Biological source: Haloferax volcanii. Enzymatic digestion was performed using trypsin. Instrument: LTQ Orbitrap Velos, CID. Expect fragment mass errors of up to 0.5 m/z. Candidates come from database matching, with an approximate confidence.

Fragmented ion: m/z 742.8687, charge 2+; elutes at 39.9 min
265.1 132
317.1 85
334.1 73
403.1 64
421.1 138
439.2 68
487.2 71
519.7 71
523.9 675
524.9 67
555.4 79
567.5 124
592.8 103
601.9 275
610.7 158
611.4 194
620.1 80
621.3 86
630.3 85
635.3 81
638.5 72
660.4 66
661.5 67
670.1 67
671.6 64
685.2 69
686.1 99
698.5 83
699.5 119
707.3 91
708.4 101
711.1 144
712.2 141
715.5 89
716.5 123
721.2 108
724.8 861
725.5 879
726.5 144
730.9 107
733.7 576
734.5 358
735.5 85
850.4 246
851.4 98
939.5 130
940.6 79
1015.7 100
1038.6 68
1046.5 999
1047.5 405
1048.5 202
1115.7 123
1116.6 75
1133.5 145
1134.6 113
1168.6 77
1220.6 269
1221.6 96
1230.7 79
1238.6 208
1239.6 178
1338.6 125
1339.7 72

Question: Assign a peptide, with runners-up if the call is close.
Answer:
1) YTSSPVDM[+15.9949]TGIGIK | 0.99

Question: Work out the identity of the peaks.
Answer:
b2	265.1
y3	317.1
b3-H2O	334.1
b4-H2O	421.1
b4	439.2
y5	487.2
y10++	523.9
y11++	567.5
y12-H2O++	601.9
b6	635.3
y13++	661.5
p-H2O++	733.7
y8	850.4
y8 13C	851.4
y10	1046.5
y10 13C	1047.5
y11	1133.5
y11 13C	1134.6
b11	1168.6
y12	1220.6
y12 13C	1221.6
b13	1338.6
b13 13C	1339.7

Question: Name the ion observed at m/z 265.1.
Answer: m/z 265.1 is due to b2, that is, the first 2 residues (YT), charge 1+.

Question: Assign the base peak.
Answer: Identity of m/z 1046.5: y10 - the last 10 residues (PVDMTGIGIK), charge 1+.

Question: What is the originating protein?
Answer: Recombinase RecA (FQA18_13205, A0A558G8W9), residues 96 to 109.